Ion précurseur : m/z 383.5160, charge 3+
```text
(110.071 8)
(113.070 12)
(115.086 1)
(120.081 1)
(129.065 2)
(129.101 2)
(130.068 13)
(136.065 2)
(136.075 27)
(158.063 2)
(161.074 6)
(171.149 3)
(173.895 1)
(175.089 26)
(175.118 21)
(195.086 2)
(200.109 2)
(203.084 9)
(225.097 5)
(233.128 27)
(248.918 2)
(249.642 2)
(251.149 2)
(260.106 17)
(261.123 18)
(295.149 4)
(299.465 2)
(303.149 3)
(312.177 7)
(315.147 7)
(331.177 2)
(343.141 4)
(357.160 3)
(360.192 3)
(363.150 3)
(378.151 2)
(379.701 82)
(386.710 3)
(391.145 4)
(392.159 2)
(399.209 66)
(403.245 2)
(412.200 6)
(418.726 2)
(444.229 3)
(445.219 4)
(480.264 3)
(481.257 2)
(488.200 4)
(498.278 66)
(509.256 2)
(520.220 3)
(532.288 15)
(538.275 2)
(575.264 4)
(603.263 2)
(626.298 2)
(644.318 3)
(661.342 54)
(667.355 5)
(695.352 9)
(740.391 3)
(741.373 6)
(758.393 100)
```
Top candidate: MAGMPYVSHR, probability 0.99
Mass error: -0.4 ppm
Intensity explained: 81%
Cleavages seen: 8 of 9
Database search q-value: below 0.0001
Residues the ladder does not order: M1-A2
Peak annotations:
110.071 imm(H)
129.065 internal-AG
136.075 imm(Y)
175.089 a2
175.118 y1
200.109 y3++
203.084 b2
225.097 internal-SH
233.128 internal-PY-CO
249.642 y4++
260.106 b3
261.123 internal-PY
295.149 y2-NH3
312.177 y2
331.177 y5++
357.160 internal-AGMP
360.192 internal-PYV
363.150 a4
379.701 y6++
391.145 b4
399.209 y3
445.219 y7++
480.264 y4-H2O
488.200 b5
498.278 y4
644.318 y5-NH3
661.342 y5
740.391 y6-H2O
741.373 y6-NH3
758.393 y6

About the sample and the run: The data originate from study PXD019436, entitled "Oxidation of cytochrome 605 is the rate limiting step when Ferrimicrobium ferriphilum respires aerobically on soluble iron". Biological source: Ferrimicrobium acidiphilum DSM 19497. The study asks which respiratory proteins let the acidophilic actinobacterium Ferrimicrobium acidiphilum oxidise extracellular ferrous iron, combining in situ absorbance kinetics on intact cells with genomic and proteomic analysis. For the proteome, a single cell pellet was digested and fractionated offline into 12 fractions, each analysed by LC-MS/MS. The sample: strain: DSM 19497; material: cells. Digest: trypsin. Precursors were fragmented using HCD; instrument: Orbitrap Fusion.